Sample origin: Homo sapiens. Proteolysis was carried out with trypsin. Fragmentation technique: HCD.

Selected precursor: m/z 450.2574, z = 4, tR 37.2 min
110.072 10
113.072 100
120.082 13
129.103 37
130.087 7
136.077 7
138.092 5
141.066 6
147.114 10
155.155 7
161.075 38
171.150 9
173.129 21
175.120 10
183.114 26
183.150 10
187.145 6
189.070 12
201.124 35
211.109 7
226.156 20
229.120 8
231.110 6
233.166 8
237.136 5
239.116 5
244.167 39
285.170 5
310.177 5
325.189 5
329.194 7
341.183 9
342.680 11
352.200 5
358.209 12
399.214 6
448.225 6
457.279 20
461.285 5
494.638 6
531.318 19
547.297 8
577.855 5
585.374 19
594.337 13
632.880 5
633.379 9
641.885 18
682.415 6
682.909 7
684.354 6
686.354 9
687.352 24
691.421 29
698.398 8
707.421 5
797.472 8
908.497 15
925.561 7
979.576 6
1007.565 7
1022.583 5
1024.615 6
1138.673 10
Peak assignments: y1 +K = 147.114 | y2 +P = 244.167 | y3 +N = 358.209 | y4 +V = 457.279 | y5 +K = 585.374 | y10++ = 577.855 | y11++ +Q = 641.885 | y12++ +V = 691.421 | y12+++ = 461.285 | b2 +GM = 189.070 | y1-H2O = 129.103 | y1-NH3 = 130.087 | y2-H2O = 226.156 | y3-NH3 = 341.183 | y11-H2O++ = 632.880 | y11-NH3++ = 633.379 | y12-H2O++ = 682.415 | y12-NH3++ = 682.909 | a2 = 161.075
Candidate peptides:
#1 GMEVVQRISNVKVNPK, 0.99
PTMs: none
Calculated mass: 1796.9931 Da
Matched intensity: 37%
Protein's organism: Homo sapiens
Residues the ladder does not order: G1-M2, E3-V4, R7-V11